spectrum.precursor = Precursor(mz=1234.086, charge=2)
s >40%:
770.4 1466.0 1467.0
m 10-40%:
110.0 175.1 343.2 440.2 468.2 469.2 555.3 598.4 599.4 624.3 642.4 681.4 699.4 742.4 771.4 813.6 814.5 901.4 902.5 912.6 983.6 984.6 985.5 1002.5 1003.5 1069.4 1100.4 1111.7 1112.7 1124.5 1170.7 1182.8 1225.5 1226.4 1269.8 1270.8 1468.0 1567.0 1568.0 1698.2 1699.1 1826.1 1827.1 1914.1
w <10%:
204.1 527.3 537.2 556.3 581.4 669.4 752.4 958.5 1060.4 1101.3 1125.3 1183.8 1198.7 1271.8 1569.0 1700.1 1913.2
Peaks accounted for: 343.2 -> y3, 598.4 -> y6, 669.4 -> y7, 813.6 -> y9, 912.6 -> y10, 983.6 -> y11, 1111.7 -> y13, 1182.8 -> y14, 1269.8 -> y15, 1466.0 -> y17, 1567.0 -> y18, 1698.2 -> y19, 1826.1 -> y21, 1913.2 -> y22, 1069.4 -> y24++, 468.2 -> b4, 555.3 -> b5, 642.4 -> b6, 699.4 -> b7, 770.4 -> b8, 901.4 -> b9, 1002.5 -> b10, 1198.7 -> b12, 581.4 -> y6-NH3, 1060.4 -> y24-H2O++, 537.2 -> b5-H2O, 624.3 -> b6-H2O, 681.4 -> b7-H2O, 752.4 -> b8-H2O, 440.2 -> a4, 527.3 -> a5, 742.4 -> a8, 1170.7 -> a12, 175.1 -> y1 or a2, 1225.5 -> p-H2O++, 469.2 -> b4 isotope, 599.4 -> y6 isotope, 771.4 -> b8 isotope, 814.5 -> y9 isotope, 902.5 -> b9 isotope, 1003.5 -> b10 isotope, 1112.7 -> y13 isotope, 1183.8 -> y14 isotope, 1270.8 -> y15 isotope, 1467.0 -> y17 isotope, 1568.0 -> y18 isotope, 1699.1 -> y19 isotope, 1827.1 -> y21 isotope
Possible identities: {"SDQHSSGAMTPVSAGAAVGSAPASPAR": "99%"}
Modifications: none
Calculated mass: 2466.1557 Da
Intensity explained: 81%
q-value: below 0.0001
Source protein: Alveolin domain containing intermediate filament IMC4 (ALV4, A0A125YPZ0)
Taxon: Toxoplasma gondii
Precursor neutral mass: 2466.157 Da
Residues whose order the peaks leave open: S1-Q3, P11-V12, G15-A16, G19-S20, P22-S24, P25-R27

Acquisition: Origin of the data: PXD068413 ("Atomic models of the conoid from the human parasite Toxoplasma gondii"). Sample species: Toxoplasma gondii. The sample was digested using trypsin. MS instrument: Orbitrap Eclipse. Low-resolution MS/MS; allow 0.5 m/z on fragment masses.